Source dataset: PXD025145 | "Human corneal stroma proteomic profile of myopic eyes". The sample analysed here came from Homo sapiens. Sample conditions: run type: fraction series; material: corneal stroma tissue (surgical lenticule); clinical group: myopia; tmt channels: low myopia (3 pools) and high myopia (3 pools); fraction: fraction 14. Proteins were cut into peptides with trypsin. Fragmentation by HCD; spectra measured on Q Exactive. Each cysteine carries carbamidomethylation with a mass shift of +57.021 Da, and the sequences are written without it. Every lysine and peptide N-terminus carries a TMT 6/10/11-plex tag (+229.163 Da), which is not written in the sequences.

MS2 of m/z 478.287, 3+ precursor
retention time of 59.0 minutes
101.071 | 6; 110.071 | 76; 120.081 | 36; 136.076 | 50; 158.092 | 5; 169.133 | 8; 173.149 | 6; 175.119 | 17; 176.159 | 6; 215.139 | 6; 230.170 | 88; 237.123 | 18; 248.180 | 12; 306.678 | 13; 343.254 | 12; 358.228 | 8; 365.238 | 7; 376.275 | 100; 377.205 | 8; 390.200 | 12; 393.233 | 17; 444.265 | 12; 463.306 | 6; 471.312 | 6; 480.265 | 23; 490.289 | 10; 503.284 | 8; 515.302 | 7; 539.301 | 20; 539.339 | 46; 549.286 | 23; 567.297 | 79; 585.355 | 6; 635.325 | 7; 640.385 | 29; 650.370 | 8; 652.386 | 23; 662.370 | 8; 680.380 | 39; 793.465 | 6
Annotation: 136.08 (Y immonium), 215.14 (int(LT)), 230.17 (whole tag), 365.24 (a(1)), 376.28 (y(1)), 393.23 (b(1)), 480.27 (b(2)), 539.30 (a(3)), 539.34 (y(2)), 549.29 (b(3)-H2O), 567.30 (b(3)), 640.39 (y(3)), 652.39 (a(4)), 662.37 (b(4)-H2O), 680.38 (b(4)), 793.47 (b(5))
Peptide matches:
  YSSLLTYK: confident, 99%
Elemental formula: C62[13C]8H111N11[15N]2O18
Calculated monoisotopic mass: 1431.8379 Da
Protein: ATP-binding cassette sub-family A member 6 (ABCA6, Q8N139)
Precursor neutral mass: 1431.839 Da
Residues the ladder does not order: none